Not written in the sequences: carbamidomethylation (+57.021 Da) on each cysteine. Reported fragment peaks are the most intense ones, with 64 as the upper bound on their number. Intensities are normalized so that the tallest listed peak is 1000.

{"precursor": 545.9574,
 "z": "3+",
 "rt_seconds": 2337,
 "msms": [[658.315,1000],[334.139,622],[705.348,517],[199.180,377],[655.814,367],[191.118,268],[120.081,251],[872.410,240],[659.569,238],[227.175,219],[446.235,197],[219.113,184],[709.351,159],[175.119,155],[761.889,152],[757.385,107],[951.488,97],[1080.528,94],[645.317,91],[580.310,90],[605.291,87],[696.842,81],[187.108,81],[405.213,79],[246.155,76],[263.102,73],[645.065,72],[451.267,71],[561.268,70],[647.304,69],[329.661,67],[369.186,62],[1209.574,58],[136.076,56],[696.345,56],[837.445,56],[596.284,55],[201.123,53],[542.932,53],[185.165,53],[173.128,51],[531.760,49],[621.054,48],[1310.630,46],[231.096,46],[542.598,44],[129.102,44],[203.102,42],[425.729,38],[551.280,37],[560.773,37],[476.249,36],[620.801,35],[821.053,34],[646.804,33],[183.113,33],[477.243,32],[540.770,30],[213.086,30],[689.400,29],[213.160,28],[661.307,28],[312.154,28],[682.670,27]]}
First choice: ILVTEENKEEYIR
Probability: 0.99
Modifications: none
Chemical formula: C72H118N18O25
Theoretical neutral mass: 1634.8516 Da
Error: -0.7 ppm
Backbone bonds with an ion: 11 of 12
Protein's organism: Homo sapiens
Observed mass: 1634.850 Da
Fragment assignments:
* 175.119 = y1
* 451.267 = y3
* 580.310 = y4
* 709.351 = y5
* 837.445 = y6
* 951.488 = y7
* 476.249 = y7^2+
* 1080.528 = y8
* 540.770 = y8^2+
* 1209.574 = y9
* 605.291 = y9^2+
* 1310.630 = y10
* 655.814 = y10^2+
* 705.348 = y11^2+
* 761.889 = y12^2+
* 227.175 = b2
* 531.760 = y8-H2O^2+
* 596.284 = y9-H2O^2+
* 646.804 = y10-H2O^2+
* 647.304 = y10-NH3^2+
* 696.345 = y11-H2O^2+
* 696.842 = y11-NH3^2+
* 199.180 = a2
* 136.076 = Y immonium

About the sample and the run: Source organism: Homo sapiens. The technique used to fragment the peptides was HCD.